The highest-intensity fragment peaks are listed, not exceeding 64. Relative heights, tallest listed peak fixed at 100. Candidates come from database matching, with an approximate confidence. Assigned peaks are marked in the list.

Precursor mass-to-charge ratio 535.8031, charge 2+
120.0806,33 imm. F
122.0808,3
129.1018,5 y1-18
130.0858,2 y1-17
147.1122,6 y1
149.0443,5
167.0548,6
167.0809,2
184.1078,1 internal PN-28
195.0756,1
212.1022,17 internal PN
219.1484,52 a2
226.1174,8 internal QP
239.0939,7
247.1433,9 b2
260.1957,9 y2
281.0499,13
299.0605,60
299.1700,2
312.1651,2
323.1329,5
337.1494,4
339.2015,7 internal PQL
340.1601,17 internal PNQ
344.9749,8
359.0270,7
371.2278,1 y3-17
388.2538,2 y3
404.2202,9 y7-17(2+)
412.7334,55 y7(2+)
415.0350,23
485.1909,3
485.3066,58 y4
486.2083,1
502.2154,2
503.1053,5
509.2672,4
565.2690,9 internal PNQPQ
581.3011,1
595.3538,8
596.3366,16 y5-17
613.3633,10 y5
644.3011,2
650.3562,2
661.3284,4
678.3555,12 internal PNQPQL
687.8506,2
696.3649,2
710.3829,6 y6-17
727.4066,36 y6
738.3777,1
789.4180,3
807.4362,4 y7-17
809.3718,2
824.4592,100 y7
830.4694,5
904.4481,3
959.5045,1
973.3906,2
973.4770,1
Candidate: FVPNQPQLK
How sure: confident
PTMs: none | Elemental formula: C50H79N13O13 | Calculated mass: 1069.5920 Da | Precursor mass error: -0.4 ppm | Explained intensity: 71% | Cleavages seen: 7 of 8 | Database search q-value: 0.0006 | Source protein: Protein kinase domain-containing protein (SS50377_18364, V6LC62) | Protein positions: 958-966

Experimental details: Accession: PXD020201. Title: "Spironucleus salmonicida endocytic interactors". Species sampled: Spironucleus salmonicida. Sample details: extract: native anti-HA co-immunoprecipitation eluate. Cleaved with trypsin. Which instrument? Orbitrap Fusion Lumos.